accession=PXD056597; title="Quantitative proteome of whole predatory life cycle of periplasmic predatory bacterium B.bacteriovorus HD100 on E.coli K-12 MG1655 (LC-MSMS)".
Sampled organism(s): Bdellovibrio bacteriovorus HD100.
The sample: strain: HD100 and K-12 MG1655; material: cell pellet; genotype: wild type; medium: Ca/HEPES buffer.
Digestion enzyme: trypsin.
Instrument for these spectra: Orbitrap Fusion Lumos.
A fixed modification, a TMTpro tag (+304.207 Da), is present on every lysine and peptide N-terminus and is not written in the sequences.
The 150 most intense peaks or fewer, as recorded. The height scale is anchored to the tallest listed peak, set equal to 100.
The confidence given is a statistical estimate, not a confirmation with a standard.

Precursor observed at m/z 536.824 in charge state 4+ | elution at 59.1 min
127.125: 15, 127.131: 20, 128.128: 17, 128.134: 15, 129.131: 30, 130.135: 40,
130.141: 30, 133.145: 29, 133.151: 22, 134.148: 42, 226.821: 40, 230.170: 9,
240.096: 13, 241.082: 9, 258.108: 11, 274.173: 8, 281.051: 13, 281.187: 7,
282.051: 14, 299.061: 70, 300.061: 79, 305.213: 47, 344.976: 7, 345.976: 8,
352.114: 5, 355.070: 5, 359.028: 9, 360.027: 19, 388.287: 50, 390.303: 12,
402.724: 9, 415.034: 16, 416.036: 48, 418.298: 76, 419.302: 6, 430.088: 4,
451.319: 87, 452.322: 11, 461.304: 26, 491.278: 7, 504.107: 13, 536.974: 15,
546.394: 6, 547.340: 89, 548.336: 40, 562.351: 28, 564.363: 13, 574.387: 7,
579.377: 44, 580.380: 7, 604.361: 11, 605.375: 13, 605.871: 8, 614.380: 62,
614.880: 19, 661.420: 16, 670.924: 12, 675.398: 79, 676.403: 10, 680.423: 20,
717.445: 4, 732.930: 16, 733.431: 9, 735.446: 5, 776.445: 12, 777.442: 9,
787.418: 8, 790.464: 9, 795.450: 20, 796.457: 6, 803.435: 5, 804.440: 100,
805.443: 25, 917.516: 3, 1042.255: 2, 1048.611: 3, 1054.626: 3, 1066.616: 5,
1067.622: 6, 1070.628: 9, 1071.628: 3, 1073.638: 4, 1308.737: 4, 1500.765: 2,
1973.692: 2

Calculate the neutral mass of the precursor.
A neutral mass of 2143.267 Da follows from (m/z − 1.00728) × 4.

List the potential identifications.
{"LEQEIKDTQK": "99%"}

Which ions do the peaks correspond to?
127.125 reporter, 127.131 reporter, 128.128 reporter, 128.134 reporter, 129.131 reporter, 130.135 reporter, 130.141 reporter, 133.145 reporter, 133.151 reporter, 134.148 reporter, 240.096 internal EQ-H2O, 258.108 internal EQ, 305.213 cleaved tag, 390.303 a1, 418.298 b1, 419.302 b1 isotope, 451.319 y1, 452.322 y1 isotope, 546.394 internal IK, 547.340 b2, 548.336 internal KD, 562.351 y2-NH3, 579.377 y2, 580.380 y2 isotope, 605.375 y5-H2O 2+, 605.871 y5-H2O 2+ isotope, 614.380 y5 2+, 614.880 y5 2+ isotope, 661.420 internal IKD, 670.924 y6 2+, 675.398 b3, 676.403 b3 isotope, 680.423 y3, 732.930 b7 2+, 733.431 b7 2+ isotope, 735.446 y7 2+, 776.445 a4, 777.442 y4-H2O, 787.418 b4-NH3, 790.464 y8-H2O 2+, 795.450 y4, 796.457 y4 isotope, 804.440 b4, 805.443 b4 isotope, 917.516 b5

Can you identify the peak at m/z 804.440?
Ion b4 is the peak at m/z 804.440: the first 4 residues (LEQE), charge 1+.